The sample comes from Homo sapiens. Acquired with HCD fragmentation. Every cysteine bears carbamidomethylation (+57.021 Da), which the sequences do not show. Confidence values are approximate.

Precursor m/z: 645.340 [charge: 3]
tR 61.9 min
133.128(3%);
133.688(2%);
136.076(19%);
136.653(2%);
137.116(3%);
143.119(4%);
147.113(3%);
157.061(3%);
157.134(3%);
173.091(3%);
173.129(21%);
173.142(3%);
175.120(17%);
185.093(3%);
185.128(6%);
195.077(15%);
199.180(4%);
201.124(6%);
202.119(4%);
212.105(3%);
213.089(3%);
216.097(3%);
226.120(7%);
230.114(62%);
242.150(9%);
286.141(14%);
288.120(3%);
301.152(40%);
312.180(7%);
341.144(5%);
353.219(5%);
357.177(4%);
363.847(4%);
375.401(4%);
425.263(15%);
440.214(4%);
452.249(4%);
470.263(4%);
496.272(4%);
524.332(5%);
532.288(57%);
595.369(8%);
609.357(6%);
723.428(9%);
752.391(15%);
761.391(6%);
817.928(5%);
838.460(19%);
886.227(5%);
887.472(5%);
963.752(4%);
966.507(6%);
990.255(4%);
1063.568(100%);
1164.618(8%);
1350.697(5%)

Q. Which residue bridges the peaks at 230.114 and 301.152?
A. A residue mass of 71.037, that of alanine (A), matches the observed gap of 71.038.

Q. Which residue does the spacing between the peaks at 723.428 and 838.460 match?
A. The separation is 115.032, consistent with aspartate (D) at residue mass 115.027.

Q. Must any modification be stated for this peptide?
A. No.

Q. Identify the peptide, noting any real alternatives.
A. TQALGLDATPQDQAVLHR
Certainty: very strong, 99%
Other possibilities: none in contention

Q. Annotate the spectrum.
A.
* 175.120 = y1
* 312.180 = y2
* 425.263 = y3
* 524.332 = y4
* 595.369 = y5
* 723.428 = y6
* 838.460 = y7
* 966.507 = y8
* 1063.568 = y9
* 532.288 = y9^2+
* 1164.618 = y10
* 230.114 = b2
* 301.152 = b3
* 212.105 = b2-18
* 213.089 = b2-17
* 752.391 = b8-18
* 202.119 = a2
* 157.134 = int AL-28
* 173.091 = int AT
* 185.128 = int AL
* 226.120 = int PQ
* 242.150 = int ALG
* 286.141 = int GLD
* 288.120 = int DAT
* 341.144 = int PQD
* 357.177 = int GLDA

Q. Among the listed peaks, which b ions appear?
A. b2 and b3.